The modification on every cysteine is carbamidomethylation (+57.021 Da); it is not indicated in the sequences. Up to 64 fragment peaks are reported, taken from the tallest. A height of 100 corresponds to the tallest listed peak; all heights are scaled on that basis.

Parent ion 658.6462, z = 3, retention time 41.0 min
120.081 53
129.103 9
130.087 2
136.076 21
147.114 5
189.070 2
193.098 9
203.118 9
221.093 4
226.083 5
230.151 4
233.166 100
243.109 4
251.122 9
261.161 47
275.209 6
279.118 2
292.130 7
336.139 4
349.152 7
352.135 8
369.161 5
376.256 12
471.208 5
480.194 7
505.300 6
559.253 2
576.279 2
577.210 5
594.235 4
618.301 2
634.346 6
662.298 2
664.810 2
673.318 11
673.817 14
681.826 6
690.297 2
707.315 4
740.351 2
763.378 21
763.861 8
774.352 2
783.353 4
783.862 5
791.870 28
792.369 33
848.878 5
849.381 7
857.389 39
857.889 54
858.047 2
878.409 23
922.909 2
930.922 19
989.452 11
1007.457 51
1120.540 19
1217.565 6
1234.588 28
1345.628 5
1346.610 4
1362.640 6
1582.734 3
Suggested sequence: IFMGYQNIEDEEETKK, very high, 99%
Modified residues: none
Calculated monoisotopic mass: 1972.9088 Da
Precursor error: +4.0 ppm
Explained intensity: 92%
Cleavages seen: 14 of 15
Neutral mass: 1972.917 Da
Order taken from the database: G4-Y5
Labelled peaks: 120.08 -> imm. F, 129.10 -> y1-H2O, 130.09 -> y1-NH3, 136.08 -> imm. Y, 147.11 -> y1, 189.07 -> int. MG, 193.10 -> int. GY-CO, 221.09 -> int. GY, 230.15 -> int. TK, 233.17 -> a2, 243.11 -> int. QN, 251.12 -> int. FM-CO, 261.16 -> b2, 275.21 -> y2, 279.12 -> int. FM, 292.13 -> int. YQ, 336.14 -> int. FMG, 349.15 -> int. GYQ, 352.14 -> int. MGY, 376.26 -> y3, 480.19 -> int. MGYQ, 505.30 -> y4, 634.35 -> y5, 673.32 -> y11-NH3++, 673.82 -> y11-NH3++ iso1, 681.83 -> y11++, 740.35 -> b6, 763.38 -> y6, 783.35 -> y13-NH3++, 783.86 -> y13-NH3++ iso1, 791.87 -> y13++, 792.37 -> y13++ iso1, 848.88 -> y14-NH3++, 849.38 -> y14-NH3++ iso1, 857.39 -> y14++, 857.89 -> y14++ iso1, 878.41 -> y7, 930.92 -> y15++, 989.45 -> y8-H2O, 1007.46 -> y8, 1120.54 -> y9, 1217.57 -> y10-NH3, 1234.59 -> y10, 1345.63 -> y11-NH3, 1362.64 -> y11, 1582.73 -> y13

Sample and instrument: The biological source of the sample is Homo sapiens. Ion dissociation was performed by HCD.